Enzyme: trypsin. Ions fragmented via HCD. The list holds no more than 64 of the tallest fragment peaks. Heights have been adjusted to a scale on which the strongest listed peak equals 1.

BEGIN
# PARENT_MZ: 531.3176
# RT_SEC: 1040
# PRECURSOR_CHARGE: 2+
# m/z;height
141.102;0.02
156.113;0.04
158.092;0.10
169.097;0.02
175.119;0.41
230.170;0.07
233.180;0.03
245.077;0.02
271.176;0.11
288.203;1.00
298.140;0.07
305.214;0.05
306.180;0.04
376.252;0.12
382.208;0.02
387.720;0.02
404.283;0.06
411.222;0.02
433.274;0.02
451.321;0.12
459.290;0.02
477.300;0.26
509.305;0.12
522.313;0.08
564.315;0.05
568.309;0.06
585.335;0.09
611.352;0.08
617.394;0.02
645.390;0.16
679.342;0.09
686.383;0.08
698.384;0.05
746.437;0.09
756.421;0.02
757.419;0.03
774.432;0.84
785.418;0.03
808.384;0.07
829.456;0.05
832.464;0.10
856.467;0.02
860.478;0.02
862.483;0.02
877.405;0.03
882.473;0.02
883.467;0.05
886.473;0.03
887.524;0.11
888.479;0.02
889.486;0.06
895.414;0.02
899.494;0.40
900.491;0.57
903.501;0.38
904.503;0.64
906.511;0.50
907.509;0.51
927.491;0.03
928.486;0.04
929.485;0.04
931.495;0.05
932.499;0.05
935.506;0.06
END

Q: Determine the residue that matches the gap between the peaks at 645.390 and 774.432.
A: Gap: 129.042 | Match: glutamate (E) | Residue mass: 129.043

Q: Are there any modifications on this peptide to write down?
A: Yes, it bears a TMTpro tag on the N-terminus.

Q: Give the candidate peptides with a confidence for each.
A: {"(tmtpro)-ATPAELR": 0.95}

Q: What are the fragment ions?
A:
m/z 141.102: int(PA-CO)
m/z 158.092: y1-NH3
m/z 169.097: int(PA)
m/z 175.119: y1
m/z 271.176: y2-NH3
m/z 288.203: y2
m/z 298.140: int(PAE)
m/z 305.214: whole tag
m/z 376.252: b1
m/z 411.222: int(PAEL)
m/z 459.290: b2-H2O
m/z 477.300: b2
m/z 522.313: precursor-H2O^2
m/z 568.309: y5-NH3
m/z 585.335: y5
m/z 617.394: a4
m/z 645.390: b4
m/z 686.383: y6
m/z 746.437: a5
m/z 756.421: b5-H2O
m/z 774.432: b5

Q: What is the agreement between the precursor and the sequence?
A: We calculate m/z 531.3174, so the error is +0.5 ppm.

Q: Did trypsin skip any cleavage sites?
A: There are none.

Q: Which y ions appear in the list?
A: y1, y2, y5 and y6.

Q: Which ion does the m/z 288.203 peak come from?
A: What appears at m/z 288.203 is y2, namely the last 2 residues (LR), charge 1+.